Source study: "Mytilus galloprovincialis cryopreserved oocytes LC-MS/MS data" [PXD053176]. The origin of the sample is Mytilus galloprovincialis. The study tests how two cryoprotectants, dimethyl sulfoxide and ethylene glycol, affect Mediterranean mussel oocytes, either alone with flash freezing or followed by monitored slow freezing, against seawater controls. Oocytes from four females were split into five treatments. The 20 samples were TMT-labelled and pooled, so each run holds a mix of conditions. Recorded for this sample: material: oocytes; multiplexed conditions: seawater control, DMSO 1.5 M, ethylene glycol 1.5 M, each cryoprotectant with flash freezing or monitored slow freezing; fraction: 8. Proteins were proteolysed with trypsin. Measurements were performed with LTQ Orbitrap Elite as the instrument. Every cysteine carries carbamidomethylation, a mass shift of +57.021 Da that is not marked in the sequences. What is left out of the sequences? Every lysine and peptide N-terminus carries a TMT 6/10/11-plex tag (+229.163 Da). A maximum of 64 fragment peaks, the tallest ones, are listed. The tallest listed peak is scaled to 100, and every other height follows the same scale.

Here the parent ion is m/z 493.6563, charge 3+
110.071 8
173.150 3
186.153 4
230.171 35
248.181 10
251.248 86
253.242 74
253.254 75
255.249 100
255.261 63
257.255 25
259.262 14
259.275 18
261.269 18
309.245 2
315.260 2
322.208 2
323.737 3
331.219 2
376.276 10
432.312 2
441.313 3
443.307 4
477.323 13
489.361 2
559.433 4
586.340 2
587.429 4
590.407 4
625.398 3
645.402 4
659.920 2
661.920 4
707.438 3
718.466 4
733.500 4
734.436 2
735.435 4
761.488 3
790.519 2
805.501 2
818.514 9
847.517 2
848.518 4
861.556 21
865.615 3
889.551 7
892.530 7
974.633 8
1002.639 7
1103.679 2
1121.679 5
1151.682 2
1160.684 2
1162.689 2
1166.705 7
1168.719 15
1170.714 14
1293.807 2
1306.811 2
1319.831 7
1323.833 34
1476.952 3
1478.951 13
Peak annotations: 376.28 [y1]; 477.32 [y2]; 590.41 [y3]; 718.47 [y4]; 805.50 [y5]; 892.53 [y6]; 587.43 [b1]; 761.49 [b3]; 889.55 [b4]; 1002.64 [b5]; 1103.68 [b6]; 559.43 [a1]; 733.50 [a3]; 861.56 [a4]; 974.63 [a5]; 1478.95 [precursor]; 230.17 [intact tag]
Call: KSSQLTK
Assignment confidence: toss-up
Lower-ranked matches: KSSQITK - toss-up
The I/L forms fit the peaks equally well.
Measured neutral mass: 1477.947 Da